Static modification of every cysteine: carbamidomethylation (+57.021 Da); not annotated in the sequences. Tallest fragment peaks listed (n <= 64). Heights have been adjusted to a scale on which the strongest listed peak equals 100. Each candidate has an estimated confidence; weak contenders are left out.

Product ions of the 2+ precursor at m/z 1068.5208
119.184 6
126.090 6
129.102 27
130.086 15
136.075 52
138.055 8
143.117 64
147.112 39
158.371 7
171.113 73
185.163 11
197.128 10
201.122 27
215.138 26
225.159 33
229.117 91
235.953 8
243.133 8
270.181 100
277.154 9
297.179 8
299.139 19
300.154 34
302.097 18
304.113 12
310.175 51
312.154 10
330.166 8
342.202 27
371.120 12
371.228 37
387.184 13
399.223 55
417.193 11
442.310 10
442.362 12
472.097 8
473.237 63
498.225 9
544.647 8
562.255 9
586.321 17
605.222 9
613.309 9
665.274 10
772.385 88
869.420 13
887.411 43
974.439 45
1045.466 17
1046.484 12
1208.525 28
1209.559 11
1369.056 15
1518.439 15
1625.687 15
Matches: {"GIVEISDTLYASN[+0.9840]GEIYYK": "almost certain, 99%"}
Modifications: deamidation on N13 | Molecular formula: C97H146N20O34 | Precursor error: -1.9 ppm | Matched intensity: 76% | Order not shown by the fragments: G1-I2, I5-A11, G14-E15
What each peak is: y1-H2O (129.102), y1-NH3 (130.086), imm Y (136.075), a2 (143.117), y1 (147.112), b2 (171.113), TL-H2O internal (197.128), IS internal (201.122), TL internal (215.138), VE internal (229.117), EI internal (243.133), b3 (270.181), LY internal (277.154), GEI internal (300.154), N[+0.9840]GE internal (302.097), SDT internal (304.113), y2 (310.175), EIS-H2O internal (312.154), EIS internal (330.166), IVE internal (342.202), a4 (371.228), b4 (399.223), ISDT internal (417.193), y3 (473.237), y4 (586.321), y6 (772.385), y7 (887.411), y8 (974.439)

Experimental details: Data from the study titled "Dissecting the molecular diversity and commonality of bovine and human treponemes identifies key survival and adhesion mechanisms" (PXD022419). Conditions of this sample: material: cell pellet. The protease here was trypsin. Note that the instrument was Q Exactive.